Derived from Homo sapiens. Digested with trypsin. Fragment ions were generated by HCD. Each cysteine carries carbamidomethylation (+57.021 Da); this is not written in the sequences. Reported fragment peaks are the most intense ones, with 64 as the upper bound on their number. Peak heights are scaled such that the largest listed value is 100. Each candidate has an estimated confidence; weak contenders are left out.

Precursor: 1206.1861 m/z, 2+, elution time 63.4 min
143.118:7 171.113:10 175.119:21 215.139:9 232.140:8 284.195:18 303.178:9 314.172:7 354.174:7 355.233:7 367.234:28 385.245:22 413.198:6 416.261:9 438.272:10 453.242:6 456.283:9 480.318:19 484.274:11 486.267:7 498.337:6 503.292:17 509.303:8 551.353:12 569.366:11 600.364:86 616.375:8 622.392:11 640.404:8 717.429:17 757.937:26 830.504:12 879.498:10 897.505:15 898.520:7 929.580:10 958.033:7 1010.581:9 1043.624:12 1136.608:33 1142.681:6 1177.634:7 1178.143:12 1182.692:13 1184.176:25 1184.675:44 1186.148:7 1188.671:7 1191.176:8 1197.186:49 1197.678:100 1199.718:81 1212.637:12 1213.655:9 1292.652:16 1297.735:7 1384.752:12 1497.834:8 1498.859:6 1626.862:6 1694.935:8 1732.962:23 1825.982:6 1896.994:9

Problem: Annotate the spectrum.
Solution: 143.12: a2+; 171.11: b2+; 175.12: y1+; 215.14: int. IT; 232.14: y2+; 284.20: b3+; 303.18: y3+; 367.23: b4-H2O+; 385.25: b4+; 416.26: y4+; 480.32: b5-H2O+; 486.27: y5-NH3+; 498.34: b5+; 503.29: y5+; 551.35: b6-H2O+; 569.37: b6+; 600.36: y11++; 616.38: y6+; 622.39: b7-H2O+; 640.40: b7+; 717.43: y7+; 757.94: y14++; 830.50: y8+; 879.50: b9-H2O+; 897.51: b9+; 929.58: y9+; 1010.58: b10+; 1182.69: y11-NH3+; 1197.19: prec-H2O++; 1197.68: prec-NH3++; 1199.72: y11+; 1212.64: b12+; 1297.74: y12-NH3+; 1384.75: y13-NH3+; 1497.83: y14-NH3+; 1626.86: y15-NH3+; 1694.94: b16+; 1825.98: y17-NH3+; 1896.99: y18-NH3+

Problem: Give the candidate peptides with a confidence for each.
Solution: GLITIAAQELSDNRVITLSLAGR (99%)

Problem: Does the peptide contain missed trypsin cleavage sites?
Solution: After R14; 1 in total.